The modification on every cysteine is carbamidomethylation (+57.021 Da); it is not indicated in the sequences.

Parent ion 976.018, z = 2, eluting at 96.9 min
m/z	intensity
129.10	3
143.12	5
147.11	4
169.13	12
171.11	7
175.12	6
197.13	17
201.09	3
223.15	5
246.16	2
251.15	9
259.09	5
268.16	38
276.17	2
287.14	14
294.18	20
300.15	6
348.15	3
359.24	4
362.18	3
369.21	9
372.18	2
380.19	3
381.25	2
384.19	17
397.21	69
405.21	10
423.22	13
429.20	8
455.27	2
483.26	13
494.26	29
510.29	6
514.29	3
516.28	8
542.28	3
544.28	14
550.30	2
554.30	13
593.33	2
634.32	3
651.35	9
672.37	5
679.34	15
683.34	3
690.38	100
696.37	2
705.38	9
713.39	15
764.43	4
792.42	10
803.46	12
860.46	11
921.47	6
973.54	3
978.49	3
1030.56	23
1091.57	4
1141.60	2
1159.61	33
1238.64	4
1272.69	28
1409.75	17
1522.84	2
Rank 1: GLEELHLEGLFPQELAR
Chance of being right: 0.99
Elemental formula: C88H139N23O27 | Bonds covered: 13 of 16 | Taxon: Homo sapiens
Explained peaks: 1159.61: y10; 1272.69: y11; 1030.56: y9; 1409.75: y12; 713.39: y6; 679.34: b6; 860.46: y7; 792.42: b7; 651.35: a6; 705.38: y12^2+; 429.20: b4; 171.11: b2; 175.12: y1; 300.15: b3; 921.47: b8; 143.12: a2; 1238.64: b11; 1091.57: b10; 764.43: a7; 359.24: y3; 380.19: int(ELH); 973.54: y8; 542.28: b5; 978.49: b9; 362.18: int(ELH-18); 514.29: a5; 696.37: y6-17; 1141.60: y10-18; 1522.84: y13; 372.18: int(LEE); 246.16: y2

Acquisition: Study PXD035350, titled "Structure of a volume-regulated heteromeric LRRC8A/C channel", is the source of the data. Species in the dataset: Homo sapiens and Mus musculus. Peptides were produced with trypsin as the protease. MS used: Orbitrap Exploris 480.